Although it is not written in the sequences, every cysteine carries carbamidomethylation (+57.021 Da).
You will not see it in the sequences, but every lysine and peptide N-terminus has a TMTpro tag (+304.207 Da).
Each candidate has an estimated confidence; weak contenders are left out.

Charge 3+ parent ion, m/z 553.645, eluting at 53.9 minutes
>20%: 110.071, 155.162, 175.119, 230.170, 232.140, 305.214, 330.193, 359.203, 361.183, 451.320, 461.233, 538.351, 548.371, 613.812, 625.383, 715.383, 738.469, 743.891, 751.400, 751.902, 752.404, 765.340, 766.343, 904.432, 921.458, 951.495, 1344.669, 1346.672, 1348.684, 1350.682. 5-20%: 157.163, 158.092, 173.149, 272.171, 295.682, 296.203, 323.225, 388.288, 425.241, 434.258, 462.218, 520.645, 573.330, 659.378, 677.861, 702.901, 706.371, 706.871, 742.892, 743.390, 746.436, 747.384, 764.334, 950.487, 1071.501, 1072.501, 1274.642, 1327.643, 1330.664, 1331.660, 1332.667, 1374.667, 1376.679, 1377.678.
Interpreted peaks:
295.68,b2(2+)
305.21,cleaved tag
434.26,b1
451.32,y1
461.23,b5(2+)
538.35,y2
573.33,b2-17
625.38,y3
738.47,y4
904.43,b5-17
921.46,b5
Best hit: ERESDLSSK, 99%
PTMs: only the fixed ones
Molecular formula: C57[13C]14H121N15[15N]4O25
Explained intensity: 20%
Bonds covered: 6 of 8
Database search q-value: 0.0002
Taxon: Homo sapiens
Precursor neutral mass: 1657.913 Da

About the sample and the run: The sample was taken from Homo sapiens. The protease here was trypsin. MS2 spectra: HCD, acquired on Orbitrap Exploris 480.